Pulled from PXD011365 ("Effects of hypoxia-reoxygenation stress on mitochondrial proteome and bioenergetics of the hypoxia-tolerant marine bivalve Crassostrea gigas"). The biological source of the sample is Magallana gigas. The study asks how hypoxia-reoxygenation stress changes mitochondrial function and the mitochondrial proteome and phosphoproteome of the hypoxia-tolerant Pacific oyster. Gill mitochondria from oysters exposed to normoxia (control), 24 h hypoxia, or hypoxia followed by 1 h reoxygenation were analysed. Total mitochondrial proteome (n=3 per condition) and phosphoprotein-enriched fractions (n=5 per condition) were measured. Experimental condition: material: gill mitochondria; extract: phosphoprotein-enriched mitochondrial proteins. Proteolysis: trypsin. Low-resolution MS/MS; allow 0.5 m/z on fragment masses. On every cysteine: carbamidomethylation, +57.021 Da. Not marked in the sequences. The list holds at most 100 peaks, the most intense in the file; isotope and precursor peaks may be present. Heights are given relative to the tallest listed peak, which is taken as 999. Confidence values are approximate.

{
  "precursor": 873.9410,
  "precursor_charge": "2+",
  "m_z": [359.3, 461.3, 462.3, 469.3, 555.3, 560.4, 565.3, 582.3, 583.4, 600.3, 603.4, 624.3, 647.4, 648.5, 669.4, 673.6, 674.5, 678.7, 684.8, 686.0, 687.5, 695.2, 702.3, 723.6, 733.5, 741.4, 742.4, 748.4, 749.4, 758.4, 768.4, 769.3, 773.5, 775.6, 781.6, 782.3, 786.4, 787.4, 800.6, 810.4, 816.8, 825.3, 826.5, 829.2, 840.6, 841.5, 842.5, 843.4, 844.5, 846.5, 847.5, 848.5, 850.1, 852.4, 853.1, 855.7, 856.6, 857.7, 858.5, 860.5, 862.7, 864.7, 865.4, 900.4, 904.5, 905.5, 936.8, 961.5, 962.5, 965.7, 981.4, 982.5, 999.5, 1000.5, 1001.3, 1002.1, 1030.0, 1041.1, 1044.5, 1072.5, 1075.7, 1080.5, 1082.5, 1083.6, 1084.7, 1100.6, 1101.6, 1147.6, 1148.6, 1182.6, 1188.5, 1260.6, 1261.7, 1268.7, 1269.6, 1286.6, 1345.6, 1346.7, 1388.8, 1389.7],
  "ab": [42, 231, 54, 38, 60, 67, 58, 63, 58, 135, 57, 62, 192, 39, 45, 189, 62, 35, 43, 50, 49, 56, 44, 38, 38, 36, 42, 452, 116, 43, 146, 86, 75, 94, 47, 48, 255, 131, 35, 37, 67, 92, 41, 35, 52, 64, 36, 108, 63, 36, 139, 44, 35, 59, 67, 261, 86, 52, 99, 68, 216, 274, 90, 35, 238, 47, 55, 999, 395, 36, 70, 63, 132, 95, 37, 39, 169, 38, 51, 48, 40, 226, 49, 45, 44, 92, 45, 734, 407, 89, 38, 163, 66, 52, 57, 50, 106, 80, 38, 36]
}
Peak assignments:
461.3	y5
560.4	y6 +V
647.4	y7 +S
748.4	y8 +T
847.5	y9 +V
904.5	y10 +G
961.5	y11 +G
1147.6	y12 +W
1260.6	y13 +L
1388.8	y14 +Q
359.3	b4
600.3	b6 +QL
786.4	b7 +W
843.4	b8 +G
900.4	b9 +G
999.5	b10 +V
1100.6	b11 +T
1286.6	b13 +SV
582.3	b6-H2O
768.4	b7-H2O
825.3	b8-H2O
981.4	b10-H2O
1082.5	b11-H2O
1268.7	b13-H2O
1269.6	b13-NH3
758.4	a7
462.3	y5 M+1
648.5	y7 M+1
749.4	y8 M+1
787.4	b7 M+1
844.5	b8 M+1
848.5	y9 M+1
905.5	y10 M+1
962.5	y11 M+1
1000.5	b10 M+1
1101.6	b11 M+1
1148.6	y12 M+1
1261.7	y13 M+1
1389.7	y14 M+1
Likeliest peptide: VGSDQLWGGVTSVSAAGR (99%)
PTMs: none
Monoisotopic mass: 1745.8697 Da
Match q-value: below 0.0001
Measured neutral mass: 1745.867 Da
Order not fixed by the main ion series: V1-D4, S14-R18